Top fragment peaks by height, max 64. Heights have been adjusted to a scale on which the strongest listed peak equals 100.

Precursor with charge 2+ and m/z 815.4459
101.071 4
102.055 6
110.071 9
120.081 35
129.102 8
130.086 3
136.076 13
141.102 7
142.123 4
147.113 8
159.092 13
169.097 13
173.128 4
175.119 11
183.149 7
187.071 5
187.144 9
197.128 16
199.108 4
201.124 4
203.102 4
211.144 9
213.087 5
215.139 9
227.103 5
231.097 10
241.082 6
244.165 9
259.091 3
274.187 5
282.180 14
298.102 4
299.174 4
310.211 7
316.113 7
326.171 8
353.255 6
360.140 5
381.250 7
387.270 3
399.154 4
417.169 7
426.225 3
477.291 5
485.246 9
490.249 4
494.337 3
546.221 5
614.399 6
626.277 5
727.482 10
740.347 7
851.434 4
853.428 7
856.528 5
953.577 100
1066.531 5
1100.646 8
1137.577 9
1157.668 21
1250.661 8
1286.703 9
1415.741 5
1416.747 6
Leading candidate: ITEEGFPEINLLVR
Probability correct: 99%
Molecular formula: C74H120N18O23 | Monoisotopic mass: 1628.8774 Da | Mass error: -0.1 ppm | Bond coverage: 11 of 13 | Protein: FACT complex subunit spt16 (dre4, Q8IRG6) | Protein's organism: Drosophila melanogaster | Observed mass: 1628.877 Da | Order taken from the database: I1-T2, N10-L11
What each peak is:
| m/z | ion |
|---|---|
| 175.119 | y1 |
| 274.187 | y2 |
| 387.270 | y3 |
| 614.399 | y5 |
| 727.482 | y6 |
| 856.528 | y7 |
| 953.577 | y8 |
| 477.291 | y8++ |
| 1100.646 | y9 |
| 1157.668 | y10 |
| 1286.703 | y11 |
| 1415.741 | y12 |
| 215.139 | b2 |
| 197.128 | b2-H2O |
| 326.171 | b3-H2O |
| 187.144 | a2 |
| 187.071 | int EG |
| 199.108 | int PE-CO |
| 203.102 | int TE-CO |
| 213.087 | int TE-H2O |
| 227.103 | int PE |
| 231.097 | int TE |
| 241.082 | int EE-H2O |
| 259.091 | int EE |
| 298.102 | int EEG-H2O |
| 316.113 | int EEG |
| 360.140 | int TEE |
| 102.055 | immonium E |
| 120.081 | immonium F |
| 1416.747 | y12 13C |

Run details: The analysed material came from Drosophila melanogaster. Peptides were generated by digestion with trypsin. Fragment spectra were generated by HCD and measured on Q Exactive.